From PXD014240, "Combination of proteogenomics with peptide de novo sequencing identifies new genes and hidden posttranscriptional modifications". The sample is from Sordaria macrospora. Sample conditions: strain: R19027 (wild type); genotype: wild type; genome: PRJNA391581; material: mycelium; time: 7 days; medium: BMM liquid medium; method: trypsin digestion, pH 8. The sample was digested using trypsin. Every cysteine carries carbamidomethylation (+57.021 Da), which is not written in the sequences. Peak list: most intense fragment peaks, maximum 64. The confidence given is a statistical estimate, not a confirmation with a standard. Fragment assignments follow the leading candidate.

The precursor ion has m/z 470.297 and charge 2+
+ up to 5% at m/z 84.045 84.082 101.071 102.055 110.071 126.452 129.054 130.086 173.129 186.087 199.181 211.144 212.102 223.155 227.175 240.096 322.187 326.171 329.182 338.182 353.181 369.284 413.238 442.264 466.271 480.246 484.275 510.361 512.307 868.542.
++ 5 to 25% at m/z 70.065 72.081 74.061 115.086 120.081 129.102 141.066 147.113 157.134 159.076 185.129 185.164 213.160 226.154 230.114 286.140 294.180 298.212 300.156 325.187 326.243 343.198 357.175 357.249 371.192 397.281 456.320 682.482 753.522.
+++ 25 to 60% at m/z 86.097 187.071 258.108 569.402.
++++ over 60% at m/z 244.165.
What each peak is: y1 = 147.11, y2 = 244.17, y3 = 357.25, y4 = 456.32, y5 = 569.40, y6 = 682.48, b2 = 258.11, b3 = 371.19, b4 = 484.28, y1-H2O = 129.10, y1-NH3 = 130.09, y2-H2O = 226.15, b2-H2O = 240.10, b3-H2O = 353.18, a1 = 101.07, a2 = 230.11, a3 = 343.20, internal LV-CO = 185.16, internal LL-CO = 199.18, internal LP = 211.14, internal LV = 213.16, internal LL = 227.18, internal LLV = 326.24, imm P = 70.07, imm V = 72.08, imm E-H2O = 84.05, imm K-NH3 = 84.08, imm L/I = 86.10, imm E = 102.06
Possible sequences:
  QELLVLPK (very strong, 99%)
Modifications: none | Backbone bonds with an ion: 6 of 7 | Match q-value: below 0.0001 | Source protein: S-adenosyl-L-methionine-dependent tRNA 4-demethylwyosine synthase (SMACR_04759, A0A8S9A152) | Order not fixed by the main ion series: Q1-E2